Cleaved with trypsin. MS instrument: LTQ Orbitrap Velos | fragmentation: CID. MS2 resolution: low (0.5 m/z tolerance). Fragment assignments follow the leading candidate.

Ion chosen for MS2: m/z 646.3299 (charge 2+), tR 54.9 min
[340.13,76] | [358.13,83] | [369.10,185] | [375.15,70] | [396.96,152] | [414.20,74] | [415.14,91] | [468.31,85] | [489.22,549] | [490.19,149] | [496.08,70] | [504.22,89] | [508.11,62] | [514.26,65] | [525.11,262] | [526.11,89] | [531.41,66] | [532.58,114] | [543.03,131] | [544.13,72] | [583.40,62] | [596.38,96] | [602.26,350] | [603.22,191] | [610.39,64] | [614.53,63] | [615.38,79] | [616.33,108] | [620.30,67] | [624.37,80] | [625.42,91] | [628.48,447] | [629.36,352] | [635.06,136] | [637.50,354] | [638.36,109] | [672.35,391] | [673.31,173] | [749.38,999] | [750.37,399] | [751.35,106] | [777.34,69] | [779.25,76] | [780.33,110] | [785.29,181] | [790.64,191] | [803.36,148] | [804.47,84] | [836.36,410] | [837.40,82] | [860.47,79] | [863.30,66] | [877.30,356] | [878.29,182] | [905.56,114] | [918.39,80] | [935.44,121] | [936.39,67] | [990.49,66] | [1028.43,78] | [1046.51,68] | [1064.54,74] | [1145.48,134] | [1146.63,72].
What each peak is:
375.15	y3 +EVK
489.22	y4 +N
602.26	y5 +I
749.38	y6 +F
877.30	y7 +Q
990.49	y8 +L
415.14	b4
803.36	b7 +QFI
1046.51	b9 +NE
1145.48	b10 +V
358.13	y3-NH3
860.47	y7-NH3
525.11	b5-H2O
785.29	b7-H2O
1028.43	b9-H2O
637.50	prec-H2O^2
490.19	y4+i
750.37	y6+i
804.47	b7+i
878.29	y7+i
1146.63	b10+i
Call: EGDLQFINEVK, 0.99
Precursor mass error: -0.3 ppm; Matched intensity: 47%; Backbone bonds with an ion: 8 of 10; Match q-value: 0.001; Observed mass: 1290.645 Da; Residues the ladder does not order: E1-D3